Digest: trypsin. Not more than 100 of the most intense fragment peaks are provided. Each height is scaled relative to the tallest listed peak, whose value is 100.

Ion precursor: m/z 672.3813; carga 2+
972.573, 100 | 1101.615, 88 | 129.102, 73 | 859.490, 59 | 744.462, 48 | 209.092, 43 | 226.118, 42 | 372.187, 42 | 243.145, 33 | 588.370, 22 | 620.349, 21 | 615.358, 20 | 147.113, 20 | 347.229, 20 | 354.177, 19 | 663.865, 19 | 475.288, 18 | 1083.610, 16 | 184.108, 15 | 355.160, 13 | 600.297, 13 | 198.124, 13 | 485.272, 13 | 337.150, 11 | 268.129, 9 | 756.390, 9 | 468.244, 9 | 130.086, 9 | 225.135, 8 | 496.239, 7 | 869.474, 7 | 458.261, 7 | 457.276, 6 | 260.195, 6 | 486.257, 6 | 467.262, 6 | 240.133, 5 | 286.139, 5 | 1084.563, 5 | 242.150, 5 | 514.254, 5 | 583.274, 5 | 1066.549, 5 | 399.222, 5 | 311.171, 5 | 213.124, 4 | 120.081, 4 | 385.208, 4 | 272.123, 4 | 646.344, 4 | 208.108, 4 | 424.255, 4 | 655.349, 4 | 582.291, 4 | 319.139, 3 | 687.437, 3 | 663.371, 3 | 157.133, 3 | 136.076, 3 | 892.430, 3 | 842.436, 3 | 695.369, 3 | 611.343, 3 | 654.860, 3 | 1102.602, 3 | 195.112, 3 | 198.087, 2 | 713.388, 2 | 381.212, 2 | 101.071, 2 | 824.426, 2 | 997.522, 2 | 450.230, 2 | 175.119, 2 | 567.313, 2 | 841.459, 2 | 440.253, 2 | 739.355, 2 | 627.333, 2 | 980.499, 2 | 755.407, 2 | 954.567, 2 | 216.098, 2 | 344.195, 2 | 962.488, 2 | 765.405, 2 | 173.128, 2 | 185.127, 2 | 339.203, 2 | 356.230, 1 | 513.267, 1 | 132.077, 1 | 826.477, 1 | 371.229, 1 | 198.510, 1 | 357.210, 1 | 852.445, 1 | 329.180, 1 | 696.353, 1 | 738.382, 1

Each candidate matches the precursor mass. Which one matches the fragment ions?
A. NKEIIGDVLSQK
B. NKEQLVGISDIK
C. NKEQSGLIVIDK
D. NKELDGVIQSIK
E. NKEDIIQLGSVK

Select D (NKELDGVIQSIK).

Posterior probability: 0.99
Peak annotations:
147.113	y1 +K
260.195	y2 +I
347.229	y3 +S
475.288	y4 +Q
588.370	y5 +I
687.437	y6 +V
744.462	y7 +G
859.490	y8 +D
972.573	y9 +L
1101.615	y10 +E
615.358	y11++ +K
243.145	b2 +NK
372.187	b3 +E
485.272	b4 +L
600.297	b5 +D
756.390	b7 +GV
869.474	b8 +I
997.522	b9 +Q
1084.563	b10 +S
129.102	y1-H2O
130.086	y1-NH3
457.276	y4-H2O
458.261	y4-NH3
954.567	y9-H2O
1083.610	y10-H2O
225.135	b2-H2O
226.118	b2-NH3
354.177	b3-H2O
355.160	b3-NH3
467.262	b4-H2O
468.244	b4-NH3
582.291	b5-H2O
583.274	b5-NH3
738.382	b7-H2O
739.355	b7-NH3
852.445	b8-NH3
980.499	b9-NH3
1066.549	b10-H2O
344.195	a3
663.371	precursor-H2O++
663.865	precursor-NH3++
198.087	internal-QS-H2O
216.098	internal-QS
242.150	internal-IQ
272.123	internal-DGV
286.139	internal-LDG
311.171	internal-IQS-H2O
329.180	internal-IQS
371.229	internal-KEL
385.208	internal-LDGV
486.257	internal-KELD
101.071	immonium Q